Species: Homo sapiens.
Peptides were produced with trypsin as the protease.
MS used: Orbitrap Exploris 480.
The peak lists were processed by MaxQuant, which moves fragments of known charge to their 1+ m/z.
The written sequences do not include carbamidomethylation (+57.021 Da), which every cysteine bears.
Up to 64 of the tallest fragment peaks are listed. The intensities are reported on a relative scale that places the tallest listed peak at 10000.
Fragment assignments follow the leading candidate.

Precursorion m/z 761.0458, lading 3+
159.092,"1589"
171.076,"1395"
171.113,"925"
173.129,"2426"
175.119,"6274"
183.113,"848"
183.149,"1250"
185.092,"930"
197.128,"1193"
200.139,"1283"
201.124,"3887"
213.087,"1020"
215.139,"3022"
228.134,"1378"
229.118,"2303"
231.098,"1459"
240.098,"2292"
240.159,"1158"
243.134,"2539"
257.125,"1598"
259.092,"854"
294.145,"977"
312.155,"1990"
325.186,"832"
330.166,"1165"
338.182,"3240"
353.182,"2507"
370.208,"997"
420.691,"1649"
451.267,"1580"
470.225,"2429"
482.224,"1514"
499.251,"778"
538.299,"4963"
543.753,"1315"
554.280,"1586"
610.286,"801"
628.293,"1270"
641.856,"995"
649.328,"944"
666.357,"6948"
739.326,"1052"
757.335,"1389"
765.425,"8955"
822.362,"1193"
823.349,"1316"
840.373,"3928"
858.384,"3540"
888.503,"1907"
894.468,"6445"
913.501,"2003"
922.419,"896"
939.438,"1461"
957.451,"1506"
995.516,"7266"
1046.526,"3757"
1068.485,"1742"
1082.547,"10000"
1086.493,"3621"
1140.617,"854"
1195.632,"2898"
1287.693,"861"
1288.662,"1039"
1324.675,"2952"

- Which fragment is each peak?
  175.119 [y(1) +R], 338.182 [y(2) +Y], 451.267 [y(3) +L], 538.299 [y(4) +S], 666.357 [y(5) +Q], 765.425 [y(6) +V], 894.468 [y(7) +E], 995.516 [y(8) +T], 1082.547 [y(9) +S], 1195.632 [y(10) +L], 1324.675 [y(11) +E], 257.125 [b(2) +QQ], 370.208 [b(3) +L], 499.251 [b(4) +E], 628.293 [b(5) +E], 757.335 [b(6) +Q(deam)], 858.384 [b(7) +T], 957.451 [b(8) +V], 1086.493 [b(9) +E], 649.328 [y(5)-NH3], 240.098 [b(2)-NH3], 353.182 [b(3)-NH3], 482.224 [b(4)-NH3], 610.286 [b(5)-H2O], 739.326 [b(6)-H2O], 840.373 [b(7)-H2O], 939.438 [b(8)-H2O], 1068.485 [b(9)-H2O], 173.129 [int TV-CO], 183.113 [int TV-H2O], 200.139 [int VQ-CO], 201.124 [int TV], 213.087 [int Q(deam)T-H2O], 215.139 [int LE-CO], 228.134 [int VQ], 229.118 [int VE], 231.098 [int Q(deam)T], 243.134 [int LE], 259.092 [int EE], 312.155 [int Q(deam)TV-H2O], 330.166 [int Q(deam)TV]

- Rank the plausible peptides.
  QQLEEQ(deam)TVELSTEVQSLYR
Conf.: 99%

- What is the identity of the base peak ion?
  You are looking at y(9) at m/z 1082.547, which corresponds to the last 9 residues (STEVQSLYR), charge 1+.